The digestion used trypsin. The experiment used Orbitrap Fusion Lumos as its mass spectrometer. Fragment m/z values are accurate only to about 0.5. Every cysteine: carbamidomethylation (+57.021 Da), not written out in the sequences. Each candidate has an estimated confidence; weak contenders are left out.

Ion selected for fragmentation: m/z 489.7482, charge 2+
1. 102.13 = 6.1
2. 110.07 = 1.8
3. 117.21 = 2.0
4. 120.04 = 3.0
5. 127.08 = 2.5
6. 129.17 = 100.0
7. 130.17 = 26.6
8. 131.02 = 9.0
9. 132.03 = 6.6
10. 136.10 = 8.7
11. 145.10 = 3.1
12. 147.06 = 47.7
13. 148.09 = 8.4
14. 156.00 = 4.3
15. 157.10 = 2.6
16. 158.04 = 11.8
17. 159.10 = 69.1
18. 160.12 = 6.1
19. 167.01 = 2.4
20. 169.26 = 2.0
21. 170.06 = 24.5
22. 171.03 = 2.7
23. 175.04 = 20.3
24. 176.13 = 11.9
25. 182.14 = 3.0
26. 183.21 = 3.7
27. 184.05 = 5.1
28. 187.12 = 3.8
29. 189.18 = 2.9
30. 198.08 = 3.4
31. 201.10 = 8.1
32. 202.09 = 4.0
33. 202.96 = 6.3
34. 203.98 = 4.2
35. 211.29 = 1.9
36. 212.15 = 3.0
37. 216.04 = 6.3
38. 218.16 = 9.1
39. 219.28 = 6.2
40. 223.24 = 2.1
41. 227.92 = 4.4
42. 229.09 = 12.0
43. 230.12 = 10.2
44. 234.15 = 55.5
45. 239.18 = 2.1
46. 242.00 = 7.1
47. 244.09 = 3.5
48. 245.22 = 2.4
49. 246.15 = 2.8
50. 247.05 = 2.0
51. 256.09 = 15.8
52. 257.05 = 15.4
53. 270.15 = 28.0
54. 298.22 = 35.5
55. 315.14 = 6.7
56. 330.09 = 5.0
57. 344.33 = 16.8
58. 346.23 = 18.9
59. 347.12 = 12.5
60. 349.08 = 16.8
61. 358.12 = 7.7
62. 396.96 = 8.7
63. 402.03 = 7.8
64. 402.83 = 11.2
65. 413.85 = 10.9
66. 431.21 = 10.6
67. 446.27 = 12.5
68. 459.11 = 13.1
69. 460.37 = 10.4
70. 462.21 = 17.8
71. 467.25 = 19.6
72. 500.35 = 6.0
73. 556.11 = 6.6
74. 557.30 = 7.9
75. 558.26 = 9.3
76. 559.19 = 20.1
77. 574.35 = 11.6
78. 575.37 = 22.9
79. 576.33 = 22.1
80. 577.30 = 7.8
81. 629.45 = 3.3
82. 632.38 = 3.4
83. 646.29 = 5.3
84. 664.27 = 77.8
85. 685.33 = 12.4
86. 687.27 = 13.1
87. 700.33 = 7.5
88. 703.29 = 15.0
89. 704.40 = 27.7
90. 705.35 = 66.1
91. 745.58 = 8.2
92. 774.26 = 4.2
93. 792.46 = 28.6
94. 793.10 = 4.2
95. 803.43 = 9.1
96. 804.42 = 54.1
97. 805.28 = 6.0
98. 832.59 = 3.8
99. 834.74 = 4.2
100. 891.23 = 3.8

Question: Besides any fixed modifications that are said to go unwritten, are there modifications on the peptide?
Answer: No.

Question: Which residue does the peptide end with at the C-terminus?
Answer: The residue is lysine (K).

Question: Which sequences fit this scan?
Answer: WKSDLDSK
Probability correct: 99%

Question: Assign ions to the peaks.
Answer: 129.17 y1-H2O, 664.27 y6, 234.15 y2, 147.06 y1, 792.46 y7, 559.19 y5-H2O, 462.21 y4, 349.08 y3, 396.96 y7^2+, 315.14 b2, 646.29 y6-H2O